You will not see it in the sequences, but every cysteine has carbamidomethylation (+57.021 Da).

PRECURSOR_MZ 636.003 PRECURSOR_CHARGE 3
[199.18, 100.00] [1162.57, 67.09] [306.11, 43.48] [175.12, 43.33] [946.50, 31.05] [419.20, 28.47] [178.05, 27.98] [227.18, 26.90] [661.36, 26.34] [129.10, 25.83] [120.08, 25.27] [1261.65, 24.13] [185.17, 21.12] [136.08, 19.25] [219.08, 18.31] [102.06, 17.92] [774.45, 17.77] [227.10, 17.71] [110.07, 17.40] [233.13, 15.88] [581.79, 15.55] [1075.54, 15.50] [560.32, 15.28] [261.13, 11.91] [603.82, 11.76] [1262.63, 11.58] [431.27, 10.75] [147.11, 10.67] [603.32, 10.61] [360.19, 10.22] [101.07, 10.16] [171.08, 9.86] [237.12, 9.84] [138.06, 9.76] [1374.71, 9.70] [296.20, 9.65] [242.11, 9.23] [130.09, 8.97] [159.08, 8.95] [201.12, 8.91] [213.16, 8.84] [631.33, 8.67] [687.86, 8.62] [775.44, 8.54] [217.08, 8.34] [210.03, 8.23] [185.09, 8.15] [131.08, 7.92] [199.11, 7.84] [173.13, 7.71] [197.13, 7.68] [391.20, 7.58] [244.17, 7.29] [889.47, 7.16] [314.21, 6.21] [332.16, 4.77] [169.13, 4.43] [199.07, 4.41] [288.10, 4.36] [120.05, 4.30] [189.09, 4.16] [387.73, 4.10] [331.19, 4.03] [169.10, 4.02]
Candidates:
1. LLSAM(ox)LVSEGDLTEQKR (99%)
Modifications: oxidation on M5 | Elemental formula: C80H140N22O29S | Cleavages seen: 13 of 16 | Protein match: Sister chromatid cohesion protein PDS5 homolog A (PDS5A, Q29RF7) | Species: Homo sapiens
Ion assignments: 101.07 (imm(Q)), 102.06 (imm(E)), 131.08 (SA-CO internal), 159.08 (SA internal), 173.13 (LS-CO internal), 175.12 (y1), 185.17 (LV-CO internal), 189.09 (SE-CO internal), 199.07 (SE-H2O internal), 199.18 (a2), 201.12 (LS internal), 213.16 (LV internal), 217.08 (SE internal), 219.08 (AM(ox) internal), 227.18 (b2), 233.13 (M(ox)L-CO internal), 261.13 (M(ox)L internal), 288.10 (SAM(ox)-H2O internal), 296.20 (b3-H2O), 306.11 (SAM(ox) internal), 314.21 (b3), 331.19 (y5 2+), 332.16 (AM(ox)L internal), 360.19 (M(ox)LV internal), 387.73 (y6 2+), 419.20 (LSAM(ox) internal), 431.27 (y3), 560.32 (y4), 581.79 (y10 2+), 631.33 (y11 2+), 661.36 (y5), 687.86 (y12 2+), 774.45 (y6), 889.47 (y7), 946.50 (y8), 1075.54 (y9), 1162.57 (y10), 1261.65 (y11), 1374.71 (y12)

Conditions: The analysed material came from Homo sapiens. Experimental condition: material: colon tissue; method: LC-MS/MS, Q Exactive HF. Cleaved with trypsin. Fragment ions were generated by HCD.